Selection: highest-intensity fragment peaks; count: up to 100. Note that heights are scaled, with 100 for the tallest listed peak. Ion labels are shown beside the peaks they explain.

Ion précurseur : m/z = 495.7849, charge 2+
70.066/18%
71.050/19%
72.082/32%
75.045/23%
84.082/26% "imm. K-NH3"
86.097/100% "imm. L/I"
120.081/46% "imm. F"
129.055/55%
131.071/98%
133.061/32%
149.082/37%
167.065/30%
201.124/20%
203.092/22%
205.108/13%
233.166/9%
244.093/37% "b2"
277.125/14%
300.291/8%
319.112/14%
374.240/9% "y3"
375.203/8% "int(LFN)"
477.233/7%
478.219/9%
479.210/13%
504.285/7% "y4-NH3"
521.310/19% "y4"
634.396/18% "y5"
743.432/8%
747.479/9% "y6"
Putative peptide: DQILFNLK - 98%
Modified residues: none
Precursor mass error: +0.7 ppm
Protein: RNA (Uracil-5-)methyltransferase, putative (PF3D7_1133800, Q8II27)
Location: 354-361
Protein's organism: Plasmodium falciparum
Neutral mass: 989.555 Da

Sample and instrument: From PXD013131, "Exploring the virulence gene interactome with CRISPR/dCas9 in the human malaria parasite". Organism(s): Plasmodium falciparum 3D7. Conditions of this sample: strain: 3D7. Proteolytic enzyme: trypsin. Mass spectrometer: Q Exactive HF-X. Fragmentation method: HCD.